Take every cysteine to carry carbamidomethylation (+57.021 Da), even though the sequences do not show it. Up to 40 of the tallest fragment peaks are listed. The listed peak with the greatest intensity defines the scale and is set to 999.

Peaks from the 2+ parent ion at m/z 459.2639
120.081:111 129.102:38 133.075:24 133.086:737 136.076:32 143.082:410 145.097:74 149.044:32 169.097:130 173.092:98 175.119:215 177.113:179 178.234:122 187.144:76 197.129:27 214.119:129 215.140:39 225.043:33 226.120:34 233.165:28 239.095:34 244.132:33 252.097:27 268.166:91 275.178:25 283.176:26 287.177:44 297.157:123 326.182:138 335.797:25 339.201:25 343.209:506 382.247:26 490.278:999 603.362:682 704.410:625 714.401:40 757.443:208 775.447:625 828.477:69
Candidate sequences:
#1 AAATLFPAR [very high]
Calculated monoisotopic mass: 916.5131 Da; Precursor error: +0.2 ppm; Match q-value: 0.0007; From protein: Eukaryotic translation initiation factor 3 subunit A (LOC113502878, A0A7E5WI27); Location: 537-545; Protein's organism: Trichoplusia ni; Precursor neutral mass: 916.513 Da; Residues the ladder does not order: P7-A8
Peak labels: 120.08 -> imm F; 143.08 -> b2; 145.10 -> internal AT-CO; 169.10 -> internal PA; 173.09 -> internal AT; 175.12 -> y1; 187.14 -> internal TL-CO; 197.13 -> internal TL-H2O; 214.12 -> b3; 215.14 -> internal TL; 226.12 -> internal AAT-H2O; 244.13 -> internal AAT; 297.16 -> b4-H2O; 326.18 -> y3-NH3; 343.21 -> y3; 490.28 -> y4; 603.36 -> y5; 704.41 -> y6; 757.44 -> y7-H2O; 775.45 -> y7; 828.48 -> y8-H2O

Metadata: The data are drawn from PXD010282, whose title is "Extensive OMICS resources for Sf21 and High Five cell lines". The study covers Spodoptera frugiperda and Trichoplusia ni. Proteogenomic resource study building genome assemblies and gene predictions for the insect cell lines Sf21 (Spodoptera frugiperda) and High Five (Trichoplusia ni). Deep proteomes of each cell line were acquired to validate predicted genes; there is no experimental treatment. Recorded for this sample: strain: High Five; material: cells; extract: tryptic peptides, high pH reversed-phase prefractionated; method: MaxQuant Andromeda peak list, HCD FTMS. Proteins were subjected to digestion with trypsin. Charge deconvolution was applied to those fragments whose charge was readable.